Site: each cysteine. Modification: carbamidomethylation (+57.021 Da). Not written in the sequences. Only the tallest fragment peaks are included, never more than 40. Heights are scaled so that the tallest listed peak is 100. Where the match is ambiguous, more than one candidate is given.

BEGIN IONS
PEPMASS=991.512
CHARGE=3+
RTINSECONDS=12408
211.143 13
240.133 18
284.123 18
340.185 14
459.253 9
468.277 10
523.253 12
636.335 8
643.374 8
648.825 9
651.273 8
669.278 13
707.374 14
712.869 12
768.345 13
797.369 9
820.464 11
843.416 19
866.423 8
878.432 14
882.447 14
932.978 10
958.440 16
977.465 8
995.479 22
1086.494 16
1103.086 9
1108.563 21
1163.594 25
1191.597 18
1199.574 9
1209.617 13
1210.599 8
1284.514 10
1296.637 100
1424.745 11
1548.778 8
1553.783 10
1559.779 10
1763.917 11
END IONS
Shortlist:
* ESVTDHVNLITPLEKPLQN[Deamidated]FTLCFR (98%)
PTMs: deamidation on N19; Elemental formula: C133H210N34O41S; Theoretical neutral mass: 2971.5113 Da; Protein match: Serum amyloid P-component (APCS, P02743); Position in protein: 33-57; Organism: Homo sapiens; Precursor neutral mass: 2971.514 Da; Residues the ladder does not order: E1-H6, N8-L9, P12-L13, F20-R25
Annotation: 843.42 -> y6, 958.44 -> y7, 1086.49 -> y8, 1199.57 -> y9, 1296.64 -> y10, 648.83 -> y10++, 1424.75 -> y11, 712.87 -> y11++, 1553.78 -> y12, 1763.92 -> y14, 882.45 -> y14++, 932.98 -> y15++, 1103.09 -> y18++, 669.28 -> b6, 768.35 -> b7, 995.48 -> b9, 1108.56 -> b10, 1209.62 -> b11, 1548.78 -> b14, 651.27 -> b6-H2O, 977.47 -> b9-H2O, 1191.60 -> b11-H2O, 211.14 -> internal PL, 340.19 -> internal PLE, 468.28 -> internal PLEK

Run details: Sample organism: Homo sapiens. Experimental condition: material: saphenous vein tissue; clinical group: varicose vein; extract: 0.5 M NaCl extract. enzyme=trypsin. Ions fragmented via HCD.